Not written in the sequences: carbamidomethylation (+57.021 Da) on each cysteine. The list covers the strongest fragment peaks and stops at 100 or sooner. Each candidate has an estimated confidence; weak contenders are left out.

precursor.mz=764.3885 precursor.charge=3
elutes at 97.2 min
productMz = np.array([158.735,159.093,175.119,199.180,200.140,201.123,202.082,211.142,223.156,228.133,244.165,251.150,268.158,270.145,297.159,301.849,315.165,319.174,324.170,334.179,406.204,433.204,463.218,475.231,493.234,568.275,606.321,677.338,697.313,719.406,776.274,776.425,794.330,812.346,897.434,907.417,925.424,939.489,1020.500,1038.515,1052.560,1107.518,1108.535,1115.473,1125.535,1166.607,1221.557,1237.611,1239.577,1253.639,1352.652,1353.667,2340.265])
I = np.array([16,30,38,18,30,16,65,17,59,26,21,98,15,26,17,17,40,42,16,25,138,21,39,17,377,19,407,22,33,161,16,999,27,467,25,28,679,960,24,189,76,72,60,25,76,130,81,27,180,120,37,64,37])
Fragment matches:
y1	175.119
NL-28 internal	200.140
LS internal	201.123
SN internal	202.082
a2	223.156
NL internal	228.133
b2	251.150
LSN internal	315.165
y3	319.174
y4	406.204
b8^2	463.218
y5-18	475.231
y5	493.234
b5	568.275
y6	606.321
b6	697.313
y7	719.406
y8	776.425
b7-18	794.330
b7	812.346
a8	897.434
b8-18	907.417
b8	925.424
y9	939.489
b9-18	1020.500
b9	1038.515
y10	1052.560
b10-18	1107.518
b10	1125.535
y11	1166.607
b11-18	1221.557
b11	1239.577
y12	1253.639
b12	1352.652
Peptide call: HLTSEEDLLSNLYGLLSSGSR [0.99]
Modified residues: none | Chemical formula: C98H159N27O36 | Theoretical neutral mass: 2290.1441 Da | Intensity explained: 92% | From protein: E3 ubiquitin-protein ligase listerin (SMACR_04659, A0A8S8ZRZ2) | Residues: 1208-1228 | Organism: Sordaria macrospora

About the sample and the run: Sample: Sordaria macrospora. Experimental condition: strain: R19027 (wild type); genotype: wild type; genome: PRJNA391581; material: mycelium; time: 7 days; medium: BMM liquid medium; method: trypsin digestion, pH 8. Peptides were generated by digestion with trypsin.